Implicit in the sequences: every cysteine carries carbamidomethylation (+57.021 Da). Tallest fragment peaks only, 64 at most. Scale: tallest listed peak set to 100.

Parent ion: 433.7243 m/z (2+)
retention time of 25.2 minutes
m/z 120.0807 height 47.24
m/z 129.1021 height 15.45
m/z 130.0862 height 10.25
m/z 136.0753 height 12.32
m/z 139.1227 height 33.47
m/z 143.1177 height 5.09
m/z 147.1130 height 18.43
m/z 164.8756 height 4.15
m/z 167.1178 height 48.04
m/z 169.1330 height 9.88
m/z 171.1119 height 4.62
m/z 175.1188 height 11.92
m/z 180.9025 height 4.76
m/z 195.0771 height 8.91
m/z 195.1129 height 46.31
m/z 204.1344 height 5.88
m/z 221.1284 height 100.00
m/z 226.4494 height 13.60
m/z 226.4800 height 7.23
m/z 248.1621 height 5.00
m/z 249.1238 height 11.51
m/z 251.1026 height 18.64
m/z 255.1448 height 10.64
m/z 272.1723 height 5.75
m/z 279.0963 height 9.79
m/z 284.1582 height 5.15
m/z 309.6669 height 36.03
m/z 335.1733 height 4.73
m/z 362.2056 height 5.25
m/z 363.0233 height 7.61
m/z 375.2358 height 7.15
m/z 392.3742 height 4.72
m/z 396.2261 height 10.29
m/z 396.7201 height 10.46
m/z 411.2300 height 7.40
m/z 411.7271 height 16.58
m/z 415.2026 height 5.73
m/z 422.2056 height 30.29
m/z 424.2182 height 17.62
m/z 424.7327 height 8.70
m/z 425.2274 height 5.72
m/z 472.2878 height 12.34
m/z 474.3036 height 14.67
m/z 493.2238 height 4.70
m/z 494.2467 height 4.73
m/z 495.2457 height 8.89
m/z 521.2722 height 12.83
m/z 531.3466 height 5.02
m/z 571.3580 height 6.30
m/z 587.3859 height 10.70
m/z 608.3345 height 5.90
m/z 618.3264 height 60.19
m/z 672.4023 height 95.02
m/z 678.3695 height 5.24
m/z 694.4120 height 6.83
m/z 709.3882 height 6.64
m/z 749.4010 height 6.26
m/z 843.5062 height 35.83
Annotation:
m/z 147.1130: y1
m/z 204.1344: y2
m/z 335.1733: y3
m/z 422.2056: y4
m/z 521.2722: y5
m/z 618.3264: y6
m/z 309.6669: y6++
m/z 249.1238: b2
m/z 129.1021: y1-H2O
m/z 130.0862: y1-NH3
m/z 221.1284: a2
m/z 284.1582: PVS internal
m/z 415.2026: PVSM internal
m/z 120.0807: immonium F
Candidates:
* TFPVSMGK: near certain
Modifications: none
Theoretical neutral mass: 865.4368 Da
Intensity explained: 38%
Bond coverage: 6 of 7
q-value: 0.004
Residues the ladder does not order: T1-F2

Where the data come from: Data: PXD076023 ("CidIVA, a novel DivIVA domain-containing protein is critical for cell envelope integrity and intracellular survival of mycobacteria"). Experimental condition: organism: Mycobacterium smegmatis; material: cell lysate immunoprecipitate; treatment: anti-FLAG pull-down; time: 12 h growth. The protein sample was treated with trypsin for digestion. MS2 spectra: HCD, acquired on orbitrap.